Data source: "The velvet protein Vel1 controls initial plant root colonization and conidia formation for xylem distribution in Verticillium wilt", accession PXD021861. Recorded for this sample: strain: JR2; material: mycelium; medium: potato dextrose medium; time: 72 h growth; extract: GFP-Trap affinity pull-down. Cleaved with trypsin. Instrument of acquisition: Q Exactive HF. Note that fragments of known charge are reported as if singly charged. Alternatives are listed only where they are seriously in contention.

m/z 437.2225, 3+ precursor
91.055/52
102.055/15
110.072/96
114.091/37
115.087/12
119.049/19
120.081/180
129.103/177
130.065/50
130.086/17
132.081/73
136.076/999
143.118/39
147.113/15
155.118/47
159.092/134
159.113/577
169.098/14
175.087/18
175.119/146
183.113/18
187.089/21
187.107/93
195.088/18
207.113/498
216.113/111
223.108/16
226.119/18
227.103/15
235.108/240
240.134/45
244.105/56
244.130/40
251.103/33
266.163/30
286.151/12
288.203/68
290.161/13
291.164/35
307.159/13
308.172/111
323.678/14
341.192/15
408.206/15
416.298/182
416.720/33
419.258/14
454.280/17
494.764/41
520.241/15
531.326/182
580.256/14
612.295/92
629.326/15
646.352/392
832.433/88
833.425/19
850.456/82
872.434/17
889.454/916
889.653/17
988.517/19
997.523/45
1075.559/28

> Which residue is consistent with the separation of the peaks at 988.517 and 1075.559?
Here the gap is 87.042, a match for serine (S) with its residue mass of 87.032.

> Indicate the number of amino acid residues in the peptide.
A total of 11 residues.

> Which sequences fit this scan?
AYSVGWDDKLR (0.99)

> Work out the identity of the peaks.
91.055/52 ?
102.055/15 ?
110.072/96 ?
114.091/37 ?
115.087/12 ?
119.049/19 ?
120.081/180 ?
129.103/177 ?
130.065/50 ?
130.086/17 ?
132.081/73 ?
136.076/999 imm. Y
143.118/39 ?
147.113/15 ?
155.118/47 ?
159.092/134 imm. W
159.113/577 internal SV-CO
169.098/14 internal SV-H2O
175.087/18 ?
175.119/146 y1
183.113/18 ?
187.089/21 ?
187.107/93 internal SV
195.088/18 ?
207.113/498 a2
216.113/111 ?
223.108/16 internal YS-CO
226.119/18 ?
227.103/15 ?
235.108/240 b2
240.134/45 ?
244.105/56 ?
244.130/40 internal DK
251.103/33 internal YS
266.163/30 y4++
286.151/12 ?
288.203/68 y2
290.161/13 ?
291.164/35 ?
307.159/13 ?
308.172/111 ?
323.678/14 y5++
341.192/15 ?
408.206/15 y6-NH3++
416.298/182 y3
416.720/33 y6++
419.258/14 ?
454.280/17 ?
494.764/41 y8++
520.241/15 ?
531.326/182 y4
580.256/14 ?
612.295/92 ?
629.326/15 y5-NH3
646.352/392 y5
832.433/88 y6
833.425/19 ?
850.456/82 ?
872.434/17 y7-NH3
889.454/916 y7
889.653/17 ?
988.517/19 y8
997.523/45 ?
1075.559/28 y9